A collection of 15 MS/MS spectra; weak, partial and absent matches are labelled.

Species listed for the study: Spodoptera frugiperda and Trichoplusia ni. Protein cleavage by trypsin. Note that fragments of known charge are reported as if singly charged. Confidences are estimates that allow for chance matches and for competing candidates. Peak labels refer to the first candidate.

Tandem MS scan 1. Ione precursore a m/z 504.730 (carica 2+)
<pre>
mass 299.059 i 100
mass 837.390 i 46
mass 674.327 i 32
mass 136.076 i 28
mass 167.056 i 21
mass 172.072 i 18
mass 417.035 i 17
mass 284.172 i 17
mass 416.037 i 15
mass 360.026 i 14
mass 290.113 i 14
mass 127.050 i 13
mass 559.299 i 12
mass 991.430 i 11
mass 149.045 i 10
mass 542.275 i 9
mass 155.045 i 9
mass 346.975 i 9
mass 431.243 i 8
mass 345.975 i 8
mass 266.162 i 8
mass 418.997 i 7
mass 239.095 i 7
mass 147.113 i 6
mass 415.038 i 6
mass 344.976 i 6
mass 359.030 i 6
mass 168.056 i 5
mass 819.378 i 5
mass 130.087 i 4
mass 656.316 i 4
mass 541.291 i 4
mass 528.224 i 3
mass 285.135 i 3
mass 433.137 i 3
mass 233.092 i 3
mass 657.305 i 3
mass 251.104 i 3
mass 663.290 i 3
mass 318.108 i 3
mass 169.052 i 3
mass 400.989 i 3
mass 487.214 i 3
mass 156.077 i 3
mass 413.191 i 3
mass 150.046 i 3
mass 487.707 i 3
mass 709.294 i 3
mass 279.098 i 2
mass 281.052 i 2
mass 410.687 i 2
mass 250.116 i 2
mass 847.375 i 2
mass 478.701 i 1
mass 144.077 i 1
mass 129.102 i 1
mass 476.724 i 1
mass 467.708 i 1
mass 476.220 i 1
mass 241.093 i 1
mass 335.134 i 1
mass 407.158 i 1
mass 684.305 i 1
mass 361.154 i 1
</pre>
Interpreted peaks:
129.102 → y1-H2O
130.087 → y1-NH3
136.076 → Y immonium
144.077 → a2
147.113 → y1
155.045 → b2-NH3
172.072 → b2
266.162 → y2-H2O
284.172 → y2
318.108 → b3-NH3
335.134 → b3
407.158 → int. YDQ
410.687 → y6-NH3^2+
413.191 → int. QFH
431.243 → y3
433.137 → b4-NH3
467.708 → y7-NH3^2+
476.220 → y7^2+
476.724 → y7^2+ 13C
528.224 → int. DQFH
541.291 → y4-H2O
542.275 → y4-NH3
559.299 → y4
656.316 → y5-H2O
657.305 → y5-NH3
674.327 → y5
819.378 → y6-H2O
837.390 → y6
Top candidate: GNYDQFHK (confidence 99%)
Backbone bonds with an ion: 7 of 7; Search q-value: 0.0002; Organism: Trichoplusia ni; Precursor neutral mass: 1007.445 Da

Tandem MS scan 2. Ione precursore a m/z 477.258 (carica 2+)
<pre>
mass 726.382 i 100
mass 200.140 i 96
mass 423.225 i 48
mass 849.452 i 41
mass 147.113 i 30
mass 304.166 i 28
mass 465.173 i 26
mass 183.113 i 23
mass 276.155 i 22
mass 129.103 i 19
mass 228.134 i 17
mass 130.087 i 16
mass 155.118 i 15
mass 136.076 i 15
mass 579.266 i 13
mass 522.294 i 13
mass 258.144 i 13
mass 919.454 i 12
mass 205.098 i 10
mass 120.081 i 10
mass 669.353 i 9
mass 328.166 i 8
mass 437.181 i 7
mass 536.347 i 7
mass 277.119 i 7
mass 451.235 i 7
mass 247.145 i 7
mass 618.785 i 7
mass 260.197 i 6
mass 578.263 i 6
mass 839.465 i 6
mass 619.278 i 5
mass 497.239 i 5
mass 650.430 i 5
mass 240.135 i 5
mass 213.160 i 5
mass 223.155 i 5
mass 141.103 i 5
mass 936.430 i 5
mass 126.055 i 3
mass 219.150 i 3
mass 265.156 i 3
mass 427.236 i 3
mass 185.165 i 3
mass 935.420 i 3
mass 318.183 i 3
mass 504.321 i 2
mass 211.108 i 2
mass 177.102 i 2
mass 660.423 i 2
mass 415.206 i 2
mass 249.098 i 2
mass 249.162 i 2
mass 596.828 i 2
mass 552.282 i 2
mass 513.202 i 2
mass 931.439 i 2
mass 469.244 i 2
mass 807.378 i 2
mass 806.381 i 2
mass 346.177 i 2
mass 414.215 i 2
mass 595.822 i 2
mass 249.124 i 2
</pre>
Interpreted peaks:
120.081 → F immonium
129.103 → y1-H2O
130.087 → y1-NH3
147.113 → y1
177.102 → int. GF-CO
200.140 → a2
205.098 → int. GF
211.108 → b2-NH3
219.150 → int. FV-CO
228.134 → b2
247.145 → int. FV
249.124 → int. FE-CO
258.144 → y2-H2O
276.155 → y2
277.119 → int. FE
304.166 → int. GFV
318.183 → int. LGF
414.215 → b4-H2O
423.225 → y3
451.235 → int. GFVF
522.294 → y4
669.353 → y5
726.382 → y6
839.465 → y7
Top candidate: NLGFVFEK (confidence 99%)
Backbone bonds with an ion: 7 of 7; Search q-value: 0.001; Organism: Trichoplusia ni; Precursor neutral mass: 952.501 Da

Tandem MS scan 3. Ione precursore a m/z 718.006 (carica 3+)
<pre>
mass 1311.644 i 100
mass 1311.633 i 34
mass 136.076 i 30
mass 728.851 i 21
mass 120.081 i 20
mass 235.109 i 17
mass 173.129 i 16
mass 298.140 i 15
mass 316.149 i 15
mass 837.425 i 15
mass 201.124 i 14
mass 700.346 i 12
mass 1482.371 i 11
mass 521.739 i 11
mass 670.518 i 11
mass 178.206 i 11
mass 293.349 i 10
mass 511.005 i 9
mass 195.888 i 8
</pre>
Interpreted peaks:
120.081 → F immonium
136.076 → Y immonium
173.129 → a2
201.124 → b2
235.109 → int. YA
298.140 → b3-H2O
316.149 → b3
837.425 → y7
1311.633 → y11
Top candidate: LSDFYAGSPETFHAYYGVK (confidence 60%)
Precursor neutral mass: 2150.996 Da

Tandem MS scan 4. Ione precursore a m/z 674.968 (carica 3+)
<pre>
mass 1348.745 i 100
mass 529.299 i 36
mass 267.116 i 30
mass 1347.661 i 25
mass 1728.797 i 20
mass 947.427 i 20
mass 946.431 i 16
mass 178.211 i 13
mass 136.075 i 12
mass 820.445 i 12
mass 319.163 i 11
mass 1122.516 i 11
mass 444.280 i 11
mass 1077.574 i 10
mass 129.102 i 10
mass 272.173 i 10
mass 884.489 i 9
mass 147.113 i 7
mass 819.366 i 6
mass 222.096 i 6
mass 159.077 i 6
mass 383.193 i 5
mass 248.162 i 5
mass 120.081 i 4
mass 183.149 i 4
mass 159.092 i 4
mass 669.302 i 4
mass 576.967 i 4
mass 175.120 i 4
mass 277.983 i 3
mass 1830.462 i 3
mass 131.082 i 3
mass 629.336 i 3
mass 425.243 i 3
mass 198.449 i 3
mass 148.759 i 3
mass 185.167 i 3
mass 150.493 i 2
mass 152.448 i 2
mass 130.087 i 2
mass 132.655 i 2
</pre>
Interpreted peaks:
129.102 → y1-H2O
130.087 → y1-NH3
136.075 → Y immonium
147.113 → y1
159.092 → W immonium
267.116 → a2
319.163 → y3
383.193 → int. PLGD
529.299 → y5
819.366 → int. PKYDWE
946.431 → y15^2+
1122.516 → y9
1347.661 → y11
1728.797 → y14
Top candidate: MYDEHPKYDWEPLGDK (confidence 90%)
Backbone bonds with an ion: 7 of 15; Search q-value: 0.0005; Organism: Trichoplusia ni; Precursor neutral mass: 2021.882 Da

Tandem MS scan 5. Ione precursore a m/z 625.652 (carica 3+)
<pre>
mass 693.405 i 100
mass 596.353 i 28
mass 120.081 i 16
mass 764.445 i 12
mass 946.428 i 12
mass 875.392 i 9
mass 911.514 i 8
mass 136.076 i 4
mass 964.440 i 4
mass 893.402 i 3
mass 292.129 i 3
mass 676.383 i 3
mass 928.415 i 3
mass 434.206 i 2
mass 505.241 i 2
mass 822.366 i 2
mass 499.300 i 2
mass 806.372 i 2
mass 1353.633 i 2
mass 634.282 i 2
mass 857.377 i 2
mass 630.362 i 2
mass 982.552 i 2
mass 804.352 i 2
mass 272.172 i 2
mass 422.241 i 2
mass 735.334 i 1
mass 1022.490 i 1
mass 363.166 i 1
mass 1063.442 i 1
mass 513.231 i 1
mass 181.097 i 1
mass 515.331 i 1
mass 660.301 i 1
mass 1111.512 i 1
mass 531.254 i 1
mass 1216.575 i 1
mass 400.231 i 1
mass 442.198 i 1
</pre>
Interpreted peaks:
120.081 → F immonium
136.076 → Y immonium
272.172 → y2
292.129 → int. YQ
363.166 → int. AYQ
400.231 → y3
422.241 → int. PPVQ
434.206 → b4
499.300 → y4
505.241 → b5
596.353 → y5
634.282 → b6
676.383 → y6-NH3
693.405 → y6
735.334 → b7
764.445 → y7
875.392 → b9-H2O
893.402 → b9
911.514 → y8
946.428 → b10-H2O
964.440 → b10
982.552 → y9
1111.512 → b11
Top candidate: AAYQAETGTAFAPPVQPR (confidence 99%)
Backbone bonds with an ion: 12 of 17; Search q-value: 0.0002; Organism: Trichoplusia ni; Precursor neutral mass: 1873.934 Da

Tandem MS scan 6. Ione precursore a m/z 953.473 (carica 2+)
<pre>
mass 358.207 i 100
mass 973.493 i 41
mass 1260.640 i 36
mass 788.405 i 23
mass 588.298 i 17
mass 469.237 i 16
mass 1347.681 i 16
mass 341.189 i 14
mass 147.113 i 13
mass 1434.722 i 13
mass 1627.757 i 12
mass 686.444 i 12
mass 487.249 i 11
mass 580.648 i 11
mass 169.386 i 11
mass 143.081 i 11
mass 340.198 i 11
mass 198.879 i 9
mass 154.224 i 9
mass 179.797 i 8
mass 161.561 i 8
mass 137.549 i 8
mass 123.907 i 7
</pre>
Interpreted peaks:
143.081 → b2
147.113 → y1
340.198 → y3-H2O
358.207 → y3
469.237 → y4-H2O
487.249 → y4
588.298 → y5
788.405 → y7
973.493 → y9
1260.640 → y12
1347.681 → y13
1434.722 → y14
1627.757 → b17-H2O
Top candidate: AALDTSSSSLNASLTEPNK (confidence 99%)
Backbone bonds with an ion: 10 of 18; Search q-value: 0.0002; Organism: Trichoplusia ni; Precursor neutral mass: 1904.931 Da

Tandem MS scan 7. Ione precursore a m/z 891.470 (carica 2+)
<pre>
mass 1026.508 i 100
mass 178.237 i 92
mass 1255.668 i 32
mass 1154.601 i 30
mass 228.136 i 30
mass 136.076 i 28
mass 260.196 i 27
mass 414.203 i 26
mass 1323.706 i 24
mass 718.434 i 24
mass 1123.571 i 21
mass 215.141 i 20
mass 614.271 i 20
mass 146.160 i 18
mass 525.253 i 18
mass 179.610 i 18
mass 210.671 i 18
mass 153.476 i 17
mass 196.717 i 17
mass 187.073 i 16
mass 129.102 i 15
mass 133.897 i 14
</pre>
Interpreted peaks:
129.102 → y1-H2O
136.076 → Y immonium
187.073 → b2
215.141 → int. IT
228.136 → int. LN
260.196 → y2
414.203 → b4
1026.508 → y8
1154.601 → y9
1255.668 → y10
Top candidate: DALNITKPDDYLYLK (confidence 90%)
Backbone bonds with an ion: 6 of 14; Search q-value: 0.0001; Organism: Trichoplusia ni; Precursor neutral mass: 1780.925 Da

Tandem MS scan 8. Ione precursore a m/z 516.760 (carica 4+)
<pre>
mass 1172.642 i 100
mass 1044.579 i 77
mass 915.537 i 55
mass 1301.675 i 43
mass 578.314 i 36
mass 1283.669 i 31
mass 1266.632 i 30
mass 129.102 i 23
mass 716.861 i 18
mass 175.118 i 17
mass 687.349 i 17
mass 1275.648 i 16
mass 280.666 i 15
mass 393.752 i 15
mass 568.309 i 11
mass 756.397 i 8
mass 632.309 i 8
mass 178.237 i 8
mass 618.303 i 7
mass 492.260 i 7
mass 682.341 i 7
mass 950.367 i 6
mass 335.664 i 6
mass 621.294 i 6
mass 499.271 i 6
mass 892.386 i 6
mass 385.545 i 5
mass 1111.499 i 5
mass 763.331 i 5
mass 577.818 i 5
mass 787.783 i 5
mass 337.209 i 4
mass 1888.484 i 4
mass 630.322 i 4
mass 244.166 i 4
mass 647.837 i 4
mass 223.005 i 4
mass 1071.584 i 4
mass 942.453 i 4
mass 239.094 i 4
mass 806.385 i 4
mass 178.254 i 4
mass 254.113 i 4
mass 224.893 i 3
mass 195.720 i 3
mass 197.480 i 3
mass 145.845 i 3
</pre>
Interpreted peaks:
175.118 → y1
280.666 → y5^2+
337.209 → y6^2+
393.752 → y7^2+
568.309 → b5-CH4SO
577.818 → y10-H2O^2+
578.314 → y10-NH3^2+
632.309 → b5
716.861 → y12^2+
892.386 → b7
915.537 → y8
1044.579 → y9
1172.642 → y10
1283.669 → y11-H2O
1301.675 → y11
Top candidate: LKDQM(+15.99)MEQEELIAGTRR (confidence 98%)
Backbone bonds with an ion: 9 of 16; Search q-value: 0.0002; Organism: Trichoplusia ni; Precursor neutral mass: 2063.011 Da

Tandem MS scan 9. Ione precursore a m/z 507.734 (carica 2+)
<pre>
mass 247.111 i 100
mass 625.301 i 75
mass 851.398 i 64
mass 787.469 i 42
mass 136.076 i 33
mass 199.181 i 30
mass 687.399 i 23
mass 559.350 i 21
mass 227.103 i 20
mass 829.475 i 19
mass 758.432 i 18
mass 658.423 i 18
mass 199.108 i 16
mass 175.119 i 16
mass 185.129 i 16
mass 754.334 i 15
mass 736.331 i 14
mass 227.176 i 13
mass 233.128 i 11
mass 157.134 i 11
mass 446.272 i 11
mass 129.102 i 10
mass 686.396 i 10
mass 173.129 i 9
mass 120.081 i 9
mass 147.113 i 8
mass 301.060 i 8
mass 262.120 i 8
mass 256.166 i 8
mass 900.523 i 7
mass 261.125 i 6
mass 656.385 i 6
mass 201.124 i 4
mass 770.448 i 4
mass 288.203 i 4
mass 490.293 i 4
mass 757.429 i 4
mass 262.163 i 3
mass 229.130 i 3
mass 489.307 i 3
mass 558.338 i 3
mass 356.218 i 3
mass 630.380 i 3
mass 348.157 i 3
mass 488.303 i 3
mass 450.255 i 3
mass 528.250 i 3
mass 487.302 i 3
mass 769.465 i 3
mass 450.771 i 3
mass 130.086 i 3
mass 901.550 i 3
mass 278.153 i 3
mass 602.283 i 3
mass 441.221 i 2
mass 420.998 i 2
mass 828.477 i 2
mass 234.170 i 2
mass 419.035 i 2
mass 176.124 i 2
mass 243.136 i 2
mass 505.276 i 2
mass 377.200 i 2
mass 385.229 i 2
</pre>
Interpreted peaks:
129.102 → y1-H2O
130.086 → y1-NH3
136.076 → Y immonium
147.113 → y1
233.128 → a2
261.125 → b2
278.153 → y2
348.157 → int. PSY
441.221 → y3
528.250 → y4
625.301 → y5
736.331 → y6-H2O
754.334 → y6
851.398 → y7
Top candidate: YPEPSYMK (confidence 98%)
Backbone bonds with an ion: 7 of 7; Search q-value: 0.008; Organism: Trichoplusia ni; Precursor neutral mass: 1013.453 Da

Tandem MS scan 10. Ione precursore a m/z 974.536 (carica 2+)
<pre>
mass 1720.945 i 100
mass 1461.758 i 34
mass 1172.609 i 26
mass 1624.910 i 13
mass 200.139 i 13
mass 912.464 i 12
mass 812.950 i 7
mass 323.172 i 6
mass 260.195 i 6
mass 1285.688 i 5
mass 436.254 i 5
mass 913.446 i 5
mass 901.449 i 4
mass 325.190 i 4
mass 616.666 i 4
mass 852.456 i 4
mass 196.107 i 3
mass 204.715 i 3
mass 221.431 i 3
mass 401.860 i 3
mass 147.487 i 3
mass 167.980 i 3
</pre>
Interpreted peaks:
200.139 → a2
260.195 → y2
323.172 → int. PPQ
325.190 → b3
436.254 → int. LPPQ
852.456 → y15-NH3^2+
912.464 → y8
1172.609 → y10
1285.688 → y11
1720.945 → y15
Top candidate: NLPPQLLFIHQGQSDIK (confidence 90%)
Backbone bonds with an ion: 6 of 16; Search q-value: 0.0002; Precursor neutral mass: 1947.057 Da

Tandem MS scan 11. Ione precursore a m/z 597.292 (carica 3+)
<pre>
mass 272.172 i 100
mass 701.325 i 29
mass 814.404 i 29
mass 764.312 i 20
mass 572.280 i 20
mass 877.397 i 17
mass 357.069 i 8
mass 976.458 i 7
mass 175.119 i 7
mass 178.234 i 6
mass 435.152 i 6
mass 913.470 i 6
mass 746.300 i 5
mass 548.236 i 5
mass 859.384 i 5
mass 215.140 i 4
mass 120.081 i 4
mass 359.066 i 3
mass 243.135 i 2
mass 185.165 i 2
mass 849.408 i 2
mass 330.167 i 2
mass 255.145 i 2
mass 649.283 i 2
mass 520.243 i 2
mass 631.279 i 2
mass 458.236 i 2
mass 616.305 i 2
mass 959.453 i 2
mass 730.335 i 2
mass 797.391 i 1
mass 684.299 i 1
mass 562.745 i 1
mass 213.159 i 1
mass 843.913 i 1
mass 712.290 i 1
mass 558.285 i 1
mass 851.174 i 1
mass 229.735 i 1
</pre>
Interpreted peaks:
120.081 → F immonium
175.119 → y1
185.165 → int. LV-CO
213.159 → int. LV
215.140 → int. IT
243.135 → int. IE
255.145 → y2-NH3
272.172 → y2
330.167 → int. DIT
435.152 → b4
458.236 → y4
520.243 → a5
548.236 → b5
572.280 → y5
631.279 → b6-H2O
649.283 → b6
684.299 → y6-NH3
701.325 → y6
746.300 → b7-H2O
764.312 → b7
814.404 → y7
859.384 → b8-H2O
877.397 → b8
913.470 → y8
976.458 → b9
Top candidate: FGDDITDLVIENADPR (confidence 99%)
Backbone bonds with an ion: 11 of 15; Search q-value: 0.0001; Precursor neutral mass: 1788.854 Da

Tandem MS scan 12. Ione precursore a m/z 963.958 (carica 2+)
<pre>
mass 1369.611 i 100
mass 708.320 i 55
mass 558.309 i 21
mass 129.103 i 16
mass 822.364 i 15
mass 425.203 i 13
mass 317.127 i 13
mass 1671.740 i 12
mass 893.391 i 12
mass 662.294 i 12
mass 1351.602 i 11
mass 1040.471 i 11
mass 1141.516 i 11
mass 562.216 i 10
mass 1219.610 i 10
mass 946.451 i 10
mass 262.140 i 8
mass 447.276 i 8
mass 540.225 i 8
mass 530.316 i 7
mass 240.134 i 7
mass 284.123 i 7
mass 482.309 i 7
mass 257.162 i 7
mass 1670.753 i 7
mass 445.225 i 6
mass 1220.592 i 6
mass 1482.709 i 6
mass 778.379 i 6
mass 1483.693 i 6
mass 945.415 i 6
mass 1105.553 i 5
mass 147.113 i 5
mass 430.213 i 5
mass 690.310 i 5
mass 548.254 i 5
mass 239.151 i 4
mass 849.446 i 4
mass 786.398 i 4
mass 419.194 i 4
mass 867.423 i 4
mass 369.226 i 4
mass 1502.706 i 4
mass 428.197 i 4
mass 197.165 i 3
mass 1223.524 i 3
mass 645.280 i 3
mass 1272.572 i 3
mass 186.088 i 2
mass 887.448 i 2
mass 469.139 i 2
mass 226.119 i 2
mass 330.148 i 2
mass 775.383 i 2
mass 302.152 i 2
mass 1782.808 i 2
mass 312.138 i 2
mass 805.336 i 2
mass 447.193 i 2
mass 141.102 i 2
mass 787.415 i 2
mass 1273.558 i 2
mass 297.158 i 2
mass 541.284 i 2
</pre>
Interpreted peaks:
129.103 → y1-H2O
147.113 → y1
186.088 → int. QG
239.151 → b2-H2O
240.134 → b2-NH3
257.162 → b2
262.140 → y2
284.123 → int. PAD
297.158 → b3-NH3
302.152 → int. GML
312.138 → int. PMT-H2O
317.127 → int. QGM
330.148 → int. PMT
425.203 → y3
428.197 → b4-NH3
430.213 → int. QGML
445.225 → b4
530.316 → a5
540.225 → y4
541.284 → b5-NH3
548.254 → int. PMTFA
558.309 → b5
562.216 → int. PADYD
662.294 → int. PMTFAN
690.310 → y6-H2O
708.320 → y6
786.398 → b7
805.336 → y7-NH3
822.364 → y7
887.448 → b8
893.391 → y8
1040.471 → y9
1105.553 → b10
1141.516 → y10
1219.610 → b11
1272.572 → y11
1351.602 → y12-H2O
1369.611 → y12
1482.709 → y13
1502.706 → b14
1670.753 → y15
Top candidate: KQGMLPMTFANPADYDK (confidence 99%)
Backbone bonds with an ion: 13 of 16; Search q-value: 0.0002; Organism: Trichoplusia ni; Precursor neutral mass: 1925.901 Da

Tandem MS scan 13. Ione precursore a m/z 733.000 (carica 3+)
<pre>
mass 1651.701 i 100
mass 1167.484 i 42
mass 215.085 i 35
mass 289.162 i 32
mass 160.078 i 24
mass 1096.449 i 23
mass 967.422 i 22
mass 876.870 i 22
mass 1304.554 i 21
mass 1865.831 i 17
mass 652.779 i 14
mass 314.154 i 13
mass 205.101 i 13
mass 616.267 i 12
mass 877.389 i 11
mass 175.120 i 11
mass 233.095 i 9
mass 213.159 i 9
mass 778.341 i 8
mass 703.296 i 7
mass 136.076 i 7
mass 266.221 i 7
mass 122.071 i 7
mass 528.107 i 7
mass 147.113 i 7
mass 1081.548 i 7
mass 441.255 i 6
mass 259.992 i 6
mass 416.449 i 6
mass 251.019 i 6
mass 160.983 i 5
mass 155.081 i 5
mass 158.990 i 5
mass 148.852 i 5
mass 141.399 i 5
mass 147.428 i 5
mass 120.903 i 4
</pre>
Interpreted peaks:
136.076 → Y immonium
175.120 → y1
205.101 → a2
213.159 → int. VL
215.085 → b2-H2O
233.095 → b2
289.162 → y2
314.154 → b3-H2O
616.267 → y5
652.779 → y11^2+
703.296 → y6
876.870 → y15^2+
967.422 → y8
1096.449 → y9
1167.484 → y10
1304.554 → y11
1651.701 → y14
1865.831 → y16
Top candidate: MTVLTPSYHAETYSPDDNR (confidence 99%)
Backbone bonds with an ion: 12 of 18; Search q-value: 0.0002; Precursor neutral mass: 2195.978 Da

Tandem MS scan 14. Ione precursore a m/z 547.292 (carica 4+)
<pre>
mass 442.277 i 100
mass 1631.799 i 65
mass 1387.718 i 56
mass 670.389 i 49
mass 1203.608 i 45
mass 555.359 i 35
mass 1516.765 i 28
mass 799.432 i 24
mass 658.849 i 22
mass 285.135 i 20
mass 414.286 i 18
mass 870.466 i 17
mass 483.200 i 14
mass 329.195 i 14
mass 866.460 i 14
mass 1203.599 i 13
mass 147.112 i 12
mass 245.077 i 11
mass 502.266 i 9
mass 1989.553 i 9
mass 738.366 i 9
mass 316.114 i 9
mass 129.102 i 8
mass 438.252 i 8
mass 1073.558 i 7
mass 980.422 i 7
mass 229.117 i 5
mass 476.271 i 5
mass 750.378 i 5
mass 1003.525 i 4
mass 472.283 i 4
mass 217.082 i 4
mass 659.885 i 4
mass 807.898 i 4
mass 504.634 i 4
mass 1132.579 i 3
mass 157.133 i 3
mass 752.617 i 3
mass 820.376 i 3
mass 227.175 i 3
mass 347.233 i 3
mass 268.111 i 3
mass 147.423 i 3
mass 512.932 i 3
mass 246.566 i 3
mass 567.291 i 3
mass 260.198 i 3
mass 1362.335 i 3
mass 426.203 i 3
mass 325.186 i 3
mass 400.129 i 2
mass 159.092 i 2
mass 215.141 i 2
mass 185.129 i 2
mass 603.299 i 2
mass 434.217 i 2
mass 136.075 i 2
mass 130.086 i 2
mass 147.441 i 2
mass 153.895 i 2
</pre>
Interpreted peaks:
129.102 → y1-H2O
130.086 → y1-NH3
147.112 → y1
157.133 → int. AL-CO
185.129 → int. AL
217.082 → int. ES
227.175 → int. LL
229.117 → int. LD
245.077 → int. DE
260.198 → y2
316.114 → int. DEA
329.195 → b3
347.233 → y3
414.286 → a4
442.277 → b4
476.271 → y4
502.266 → y8^2+
555.359 → b5
658.849 → y11^2+
670.389 → b6
738.366 → y6
750.378 → y13-NH3^2+
799.432 → b7
807.898 → y14-NH3^2+
866.460 → y7
870.466 → b8
1003.525 → y8
1132.579 → y9
1203.599 → y10
1387.718 → y12
1516.765 → y13
1631.799 → y14
Top candidate: RTALLDEAIAEHKFDESLK (confidence 99%)
Backbone bonds with an ion: 15 of 18; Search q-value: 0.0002; Organism: Trichoplusia ni; Precursor neutral mass: 2185.139 Da

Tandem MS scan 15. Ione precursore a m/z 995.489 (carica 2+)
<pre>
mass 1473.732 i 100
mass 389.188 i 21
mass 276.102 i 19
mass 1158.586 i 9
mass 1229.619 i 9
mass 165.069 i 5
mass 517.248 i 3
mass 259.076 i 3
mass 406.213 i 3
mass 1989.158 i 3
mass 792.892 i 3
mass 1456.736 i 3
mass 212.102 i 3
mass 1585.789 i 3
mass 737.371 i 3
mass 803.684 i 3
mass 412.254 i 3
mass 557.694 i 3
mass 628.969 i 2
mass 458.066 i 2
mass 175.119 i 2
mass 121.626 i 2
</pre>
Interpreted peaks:
175.119 → y1
212.102 → b2-CH4SO
259.076 → b2-NH3
276.102 → b2
389.188 → b3
517.248 → b4
737.371 → y13^2+
792.892 → y14-NH3^2+
1158.586 → y10
1229.619 → y11
1473.732 → y13
Top candidate: M(+15.99)QLQPFATESHVTESLR (confidence 90%)
Backbone bonds with an ion: 6 of 16; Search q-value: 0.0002; Organism: Trichoplusia ni; Precursor neutral mass: 1988.963 Da